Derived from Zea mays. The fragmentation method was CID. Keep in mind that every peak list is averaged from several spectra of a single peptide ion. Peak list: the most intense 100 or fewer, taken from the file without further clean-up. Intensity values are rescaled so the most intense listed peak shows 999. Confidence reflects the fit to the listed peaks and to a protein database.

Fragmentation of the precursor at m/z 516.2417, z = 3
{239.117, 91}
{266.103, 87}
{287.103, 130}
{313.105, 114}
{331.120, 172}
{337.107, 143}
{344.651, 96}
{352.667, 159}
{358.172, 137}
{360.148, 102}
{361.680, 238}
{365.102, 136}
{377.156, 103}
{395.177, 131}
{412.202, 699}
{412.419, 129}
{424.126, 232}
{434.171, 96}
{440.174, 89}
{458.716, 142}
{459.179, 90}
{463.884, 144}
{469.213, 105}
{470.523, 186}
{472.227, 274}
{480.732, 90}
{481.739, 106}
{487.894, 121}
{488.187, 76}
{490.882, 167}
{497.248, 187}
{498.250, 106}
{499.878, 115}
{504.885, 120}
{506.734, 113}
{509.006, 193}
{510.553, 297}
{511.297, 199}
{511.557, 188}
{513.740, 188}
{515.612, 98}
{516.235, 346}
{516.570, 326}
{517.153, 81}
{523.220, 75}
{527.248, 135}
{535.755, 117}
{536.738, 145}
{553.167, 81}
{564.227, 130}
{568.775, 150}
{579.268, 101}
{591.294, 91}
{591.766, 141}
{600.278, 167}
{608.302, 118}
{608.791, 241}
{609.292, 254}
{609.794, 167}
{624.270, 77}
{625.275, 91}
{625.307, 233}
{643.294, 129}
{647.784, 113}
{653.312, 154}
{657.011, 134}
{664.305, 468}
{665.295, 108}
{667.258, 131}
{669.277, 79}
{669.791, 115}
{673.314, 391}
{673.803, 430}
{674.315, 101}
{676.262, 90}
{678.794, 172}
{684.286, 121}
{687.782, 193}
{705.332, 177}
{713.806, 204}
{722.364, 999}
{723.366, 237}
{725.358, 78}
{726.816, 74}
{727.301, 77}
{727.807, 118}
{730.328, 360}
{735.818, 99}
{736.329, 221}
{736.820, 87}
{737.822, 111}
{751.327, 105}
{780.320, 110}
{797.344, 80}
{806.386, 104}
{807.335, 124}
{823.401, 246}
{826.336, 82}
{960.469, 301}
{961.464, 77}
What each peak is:
y4	497.248
y5	625.307
y6	722.364
y6(2+)	361.680
y7	823.401
y7(2+)	412.202
y8	960.469
y8(2+)	480.732
y10(2+)	608.791
y11(2+)	673.314
y12(2+)	730.328
b3	331.120
b4	459.179
y5-NH3	608.302
y6-NH3	705.332
y7-NH3	806.386
y8-NH3(2+)	472.227
y9-H2O(2+)	535.755
y10-NH3(2+)	600.278
y11-H2O(2+)	664.305
b3-H2O	313.105
b7-H2O	807.335
parent-NH3(3+)	510.553
parent(3+)	516.235
internal EQQH	523.220
y4+i	498.250
parent(3+)+i	516.570
y10(2+)+i	609.292
y10(2+)+2i	609.794
y6+i	723.366
y8+i	961.464
Proposed peptide: SNEQQHTPQHGQR, probability 0.99
Modified residues: none | Elemental formula: C61H95N25O23 | Bond coverage: 9 of 12 | Residues whose order the peaks leave open: H10-R13